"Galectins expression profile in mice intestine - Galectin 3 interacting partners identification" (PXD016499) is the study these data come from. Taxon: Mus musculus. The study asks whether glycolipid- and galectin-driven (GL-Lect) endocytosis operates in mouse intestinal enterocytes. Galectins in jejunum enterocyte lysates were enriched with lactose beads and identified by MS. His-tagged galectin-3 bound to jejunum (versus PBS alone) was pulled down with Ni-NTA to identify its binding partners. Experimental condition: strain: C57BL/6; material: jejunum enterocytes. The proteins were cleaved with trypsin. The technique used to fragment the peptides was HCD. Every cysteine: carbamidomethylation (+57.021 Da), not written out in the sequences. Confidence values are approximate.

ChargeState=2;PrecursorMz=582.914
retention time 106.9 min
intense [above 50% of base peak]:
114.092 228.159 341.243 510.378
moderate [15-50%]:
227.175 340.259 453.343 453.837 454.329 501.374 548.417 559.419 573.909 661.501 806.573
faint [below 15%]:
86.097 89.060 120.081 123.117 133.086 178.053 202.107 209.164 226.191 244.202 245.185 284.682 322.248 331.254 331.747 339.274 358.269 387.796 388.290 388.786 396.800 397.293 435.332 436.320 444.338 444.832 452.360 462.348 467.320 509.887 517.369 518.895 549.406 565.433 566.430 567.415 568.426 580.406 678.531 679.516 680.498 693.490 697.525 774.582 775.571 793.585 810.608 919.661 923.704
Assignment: LLLLLLLLVAA (good, 90%)
PTMs: none | Formula: C59H109N11O12 | Theoretical neutral mass: 1163.8257 Da | Share of listed intensity explained: 19% | Backbone bonds with an ion: 5 of 10 | From protein: Tissue alpha-L-fucosidase (Fuca1, Q99LJ1) | Location: 2-12 | Residues whose order the peaks leave open: L7-A11
Interpreted peaks:
| m/z | ion |
|---|---|
| 227.175 | b2 +LL |
| 340.259 | b3 +L |
| 453.343 | b4 +L |
| 566.430 | b5 +L |
| 679.516 | b6 +L |
| 209.164 | b2-H2O |
| 322.248 | b3-H2O |
| 435.332 | b4-H2O |
| 548.417 | b5-H2O |
| 661.501 | b6-H2O |
| 774.582 | b7-H2O |
| 573.909 | precursor-H2O 2+ |
| 86.097 | immonium L/I |